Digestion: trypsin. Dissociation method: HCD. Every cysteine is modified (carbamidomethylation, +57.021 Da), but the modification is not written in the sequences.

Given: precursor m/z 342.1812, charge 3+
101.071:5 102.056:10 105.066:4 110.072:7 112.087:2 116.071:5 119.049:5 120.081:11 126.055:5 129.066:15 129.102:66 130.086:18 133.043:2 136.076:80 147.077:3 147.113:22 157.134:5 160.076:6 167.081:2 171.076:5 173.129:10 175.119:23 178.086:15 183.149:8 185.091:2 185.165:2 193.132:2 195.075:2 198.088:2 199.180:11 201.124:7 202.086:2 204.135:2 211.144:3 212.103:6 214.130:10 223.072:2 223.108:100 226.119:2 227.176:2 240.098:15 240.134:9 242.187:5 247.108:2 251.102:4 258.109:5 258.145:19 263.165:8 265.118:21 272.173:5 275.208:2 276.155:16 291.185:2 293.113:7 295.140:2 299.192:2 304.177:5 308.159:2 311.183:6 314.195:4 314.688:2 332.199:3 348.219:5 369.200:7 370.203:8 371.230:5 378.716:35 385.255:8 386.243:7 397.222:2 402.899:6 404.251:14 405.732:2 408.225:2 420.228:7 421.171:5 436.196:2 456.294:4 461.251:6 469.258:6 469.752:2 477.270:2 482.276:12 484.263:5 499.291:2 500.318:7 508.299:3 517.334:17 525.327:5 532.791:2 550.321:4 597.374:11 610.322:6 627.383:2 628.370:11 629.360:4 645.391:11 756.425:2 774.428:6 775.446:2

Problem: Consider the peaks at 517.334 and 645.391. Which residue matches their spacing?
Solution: gap=128.057; residue=glutamine (Q); residue mass=128.059

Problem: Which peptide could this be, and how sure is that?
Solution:
- SYEQLKEK (confidence 99%)

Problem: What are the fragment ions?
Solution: 147.113 [y1]; 276.155 [y2]; 404.251 [y3]; 517.334 [y4]; 645.391 [y5]; 774.428 [y6]; 469.258 [y7++]; 251.102 [b2]; 129.102 [y1-H2O]; 130.086 [y1-NH3]; 258.145 [y2-H2O]; 386.243 [y3-H2O]; 627.383 [y5-H2O]; 628.370 [y5-NH3]; 314.195 [y5-H2O++]; 314.688 [y5-NH3++]; 756.425 [y6-H2O]; 378.716 [y6-H2O++]; 223.108 [a2]; 240.098 [EQ-H2O internal]; 242.187 [LK internal]; 258.109 [EQ internal]; 265.118 [YE-CO internal]; 293.113 [YE internal]; 371.230 [LKE internal]; 421.171 [YEQ internal]; 101.071 [imm(Q)]; 102.056 [imm(E)]; 136.076 [imm(Y)]

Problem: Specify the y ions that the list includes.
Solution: y1, y2, y3, y4, y5, y6 and y7.

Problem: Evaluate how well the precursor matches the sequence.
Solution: The theoretical value, m/z 342.1818, yields a relative error of -1.9 ppm.

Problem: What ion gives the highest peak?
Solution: Identity of m/z 223.108: a2 - the first 2 residues (SY), charge 1+, minus CO.

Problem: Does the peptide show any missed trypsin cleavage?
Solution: 1 skipped, after K6.